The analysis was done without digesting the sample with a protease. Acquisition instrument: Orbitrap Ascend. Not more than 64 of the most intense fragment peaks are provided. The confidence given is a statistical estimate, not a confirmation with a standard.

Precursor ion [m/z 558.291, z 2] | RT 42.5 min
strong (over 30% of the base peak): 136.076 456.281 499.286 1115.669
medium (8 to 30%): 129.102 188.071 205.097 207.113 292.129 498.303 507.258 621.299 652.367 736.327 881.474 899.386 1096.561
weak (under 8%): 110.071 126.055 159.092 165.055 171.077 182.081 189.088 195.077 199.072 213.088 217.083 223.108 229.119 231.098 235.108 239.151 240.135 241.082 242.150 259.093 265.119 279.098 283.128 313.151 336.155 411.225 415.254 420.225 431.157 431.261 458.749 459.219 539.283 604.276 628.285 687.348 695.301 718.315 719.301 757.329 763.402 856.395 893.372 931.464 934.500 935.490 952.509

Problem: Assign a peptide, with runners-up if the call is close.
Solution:
  YATQLQKTY [99%]

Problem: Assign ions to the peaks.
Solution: y1+ at 182.081 | y2+ at 283.128 | y3+ at 411.225 | y4+ at 539.283 | y5+ at 652.367 | y7+ at 881.474 | y8+ at 952.509 | b2+ at 235.108 | b3+ at 336.155 | b8+ at 934.500 | y2-H2O+ at 265.119 | y6-NH3+ at 763.402 | y8-NH3+ at 935.490 | b6-H2O+ at 687.348 | b8-H2O++ at 458.749 | a2+ at 207.113 | internal QLQK at 498.303 | imm(Y) at 136.076
Likely interfering peptide: EEVEAHQSW (2+), giving y1+ at 205.097 | b2+ at 259.093 | y2+ at 292.129 | y5+ at 628.285 | b6+ at 695.301 | y6+ at 757.329 | y7+ at 856.395